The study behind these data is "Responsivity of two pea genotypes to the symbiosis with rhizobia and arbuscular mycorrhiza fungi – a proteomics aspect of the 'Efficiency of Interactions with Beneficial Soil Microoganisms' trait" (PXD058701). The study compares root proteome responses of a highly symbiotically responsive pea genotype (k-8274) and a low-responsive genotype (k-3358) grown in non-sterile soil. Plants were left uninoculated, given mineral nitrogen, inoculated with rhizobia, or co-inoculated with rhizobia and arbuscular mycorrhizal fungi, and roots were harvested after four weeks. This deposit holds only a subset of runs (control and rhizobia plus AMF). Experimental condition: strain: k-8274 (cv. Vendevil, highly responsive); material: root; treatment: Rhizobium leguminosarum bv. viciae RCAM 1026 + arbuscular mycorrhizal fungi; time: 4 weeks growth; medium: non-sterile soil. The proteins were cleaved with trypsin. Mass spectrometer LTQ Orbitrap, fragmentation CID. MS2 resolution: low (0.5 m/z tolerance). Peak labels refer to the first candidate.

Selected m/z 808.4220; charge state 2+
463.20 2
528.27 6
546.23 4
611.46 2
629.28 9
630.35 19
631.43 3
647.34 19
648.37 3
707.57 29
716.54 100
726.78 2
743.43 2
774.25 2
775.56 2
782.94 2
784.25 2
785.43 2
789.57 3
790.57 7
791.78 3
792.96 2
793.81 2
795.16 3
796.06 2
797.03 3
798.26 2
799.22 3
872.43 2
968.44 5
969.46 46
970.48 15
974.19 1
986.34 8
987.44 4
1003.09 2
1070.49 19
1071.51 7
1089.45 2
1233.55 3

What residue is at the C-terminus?
The residue is arginine (R).

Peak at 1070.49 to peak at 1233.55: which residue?
For a gap of 163.06, the match is tyrosine (Y), with residue mass 163.06.

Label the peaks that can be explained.
630.35 y6
743.43 y7
969.46 y9
1070.49 y10
1233.55 y11
716.54 y13 2+
546.23 b5
647.34 b6
986.34 b9
707.57 y13-H2O 2+
528.27 b5-H2O
629.28 b6-H2O
968.44 b9-H2O
631.43 y6 iso1
648.37 b6 iso1
970.48 y9 iso1
987.44 b9 iso1
1071.51 y10 iso1

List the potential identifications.
#1 ALPTYTPEIPADATR 99%

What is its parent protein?
transketolase (KIW84_076434, A0A9D4VXU0, Pisum sativum), residues 417 to 431.

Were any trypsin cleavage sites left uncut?
Count: 0.

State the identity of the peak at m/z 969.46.
You are looking at y9 at m/z 969.46, which corresponds to the last 9 residues (PEIPADATR), charge 1+.

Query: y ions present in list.
y6, y7, y9, y10, y11 and y13.